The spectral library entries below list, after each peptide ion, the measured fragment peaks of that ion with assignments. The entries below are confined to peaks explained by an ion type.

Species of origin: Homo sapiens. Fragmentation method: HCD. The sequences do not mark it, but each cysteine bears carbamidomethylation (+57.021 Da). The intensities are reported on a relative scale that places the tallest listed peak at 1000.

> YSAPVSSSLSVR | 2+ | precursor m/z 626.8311
136.076   322 imm Y
141.102   51 internal AP-CO
169.097   79 internal AP
169.134   368 internal PV-CO
175.119   73 y1
187.108   11 internal VS
197.129   194 internal PV
223.108   117 a2
233.092   551 b2-H2O
251.103   88 b2
268.166   22 internal APV
284.161   55 internal PVS
304.129   194 b3-H2O
355.199   14 internal SAPV
361.217   43 y3
457.260   34 y9-H2O++
466.264   344 y9++
474.305   36 y4
501.784   75 y10++
561.336   78 y5
648.368   216 y6
717.386   37 y7-H2O
735.399   1000 y7
834.467   304 y8
913.513   25 y9-H2O
931.520   832 y9
1002.557   155 y10
1071.585   11 y11-H2O
1089.593   100 y11
ID confidence: near certain